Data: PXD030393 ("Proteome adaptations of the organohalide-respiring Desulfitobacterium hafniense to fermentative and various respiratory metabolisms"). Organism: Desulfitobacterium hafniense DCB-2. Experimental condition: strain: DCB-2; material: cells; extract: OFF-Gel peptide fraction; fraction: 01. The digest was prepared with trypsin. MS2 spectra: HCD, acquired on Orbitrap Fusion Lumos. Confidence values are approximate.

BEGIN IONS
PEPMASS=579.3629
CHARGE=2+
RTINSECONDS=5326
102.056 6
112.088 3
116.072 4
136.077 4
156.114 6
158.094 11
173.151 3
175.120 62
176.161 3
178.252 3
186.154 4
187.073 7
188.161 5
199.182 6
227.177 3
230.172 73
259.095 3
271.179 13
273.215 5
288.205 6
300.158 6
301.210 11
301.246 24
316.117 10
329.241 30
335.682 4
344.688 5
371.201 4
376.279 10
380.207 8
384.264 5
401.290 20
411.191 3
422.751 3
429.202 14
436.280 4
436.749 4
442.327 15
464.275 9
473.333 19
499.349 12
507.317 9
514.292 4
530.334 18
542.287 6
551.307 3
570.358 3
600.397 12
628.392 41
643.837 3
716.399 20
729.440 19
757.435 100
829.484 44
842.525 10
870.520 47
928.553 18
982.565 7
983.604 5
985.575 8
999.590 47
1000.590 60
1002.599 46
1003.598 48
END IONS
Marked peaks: [(757.435, "b5"), (230.172, "cleaved tag"), (175.120, "y1"), (870.520, "b6"), (829.484, "y7"), (628.392, "b4"), (329.241, "b1"), (301.246, "a1"), (716.399, "y6"), (401.290, "y3"), (729.440, "a5"), (530.334, "y4"), (442.327, "b2"), (429.202, "internal-LGEE"), (271.179, "y2-NH3"), (499.349, "b3"), (600.397, "a4"), (158.094, "y1-NH3"), (842.525, "a6"), (316.117, "internal-GEE"), (187.073, "internal-GE"), (300.158, "internal-LGE"), (288.205, "y2"), (199.182, "internal-LI-CO"), (102.056, "immonium E"), (983.604, "b7"), (384.264, "y3-NH3"), (227.177, "internal-LI"), (259.095, "internal-EE"), (570.358, "parent-H2O²⁺"), (112.088, "immonium R-NH3")]
Rank 1: (tmt)-VLGEELIR, almost certain, 99%
Modifications: a TMT 6/10/11-plex tag on the N-terminus
Formula: C49[13C]4H93N12[15N]O15
Error: +8.1 ppm
Share of listed intensity explained: 63%
Cleavages seen: 7 of 7